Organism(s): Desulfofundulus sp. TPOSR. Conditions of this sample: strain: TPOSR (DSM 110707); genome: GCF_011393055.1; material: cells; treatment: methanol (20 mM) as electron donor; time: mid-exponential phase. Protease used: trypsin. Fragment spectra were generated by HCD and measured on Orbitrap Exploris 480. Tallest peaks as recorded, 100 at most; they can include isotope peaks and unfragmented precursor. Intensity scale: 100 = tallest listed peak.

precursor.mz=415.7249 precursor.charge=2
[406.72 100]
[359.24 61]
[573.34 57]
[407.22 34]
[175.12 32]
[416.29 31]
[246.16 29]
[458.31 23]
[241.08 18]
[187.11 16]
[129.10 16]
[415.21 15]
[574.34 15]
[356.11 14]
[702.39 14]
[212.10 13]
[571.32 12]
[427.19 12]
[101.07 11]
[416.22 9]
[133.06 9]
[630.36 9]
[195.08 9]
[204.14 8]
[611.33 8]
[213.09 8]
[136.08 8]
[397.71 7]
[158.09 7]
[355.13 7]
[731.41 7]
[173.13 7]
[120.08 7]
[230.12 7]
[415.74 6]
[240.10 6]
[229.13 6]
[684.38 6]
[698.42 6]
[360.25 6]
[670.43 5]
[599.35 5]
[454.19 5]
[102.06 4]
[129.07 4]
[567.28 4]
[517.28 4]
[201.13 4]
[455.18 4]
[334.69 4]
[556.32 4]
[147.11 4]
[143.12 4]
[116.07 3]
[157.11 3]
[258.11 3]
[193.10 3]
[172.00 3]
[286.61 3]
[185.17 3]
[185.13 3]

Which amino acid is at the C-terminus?
Arginine, R.

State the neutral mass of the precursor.
From (m/z − 1.00728) × 2 we get 829.435 Da.

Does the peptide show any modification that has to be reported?
None.

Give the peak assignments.
y1 +R 175.12
y2 +A 246.16
y3 +L 359.24
y4 +V 458.31
y5 +D 573.34
b2 +QE 258.11
y1-H2O 157.11
y1-NH3 158.09
y2-NH3 229.13
y6-H2O 684.38
b2-H2O 240.10
b2-NH3 241.08
b3-H2O 355.13
b3-NH3 356.11
b4-H2O 454.19
b4-NH3 455.18
b5-H2O 567.28
a1 101.07
a2 230.12
p-H2O 2+ 406.72
int. LA 185.13
imm E 102.06
y3 13C 360.25
p-H2O 2+ 13C 407.22
y5 13C 574.34

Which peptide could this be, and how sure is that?
#1 QEDVLAR (confident, 99%)

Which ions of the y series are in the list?
y1, y2, y3, y4 and y5.

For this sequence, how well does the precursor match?
The calculated m/z equals 415.7220; accordingly, the error equals +7.1 ppm.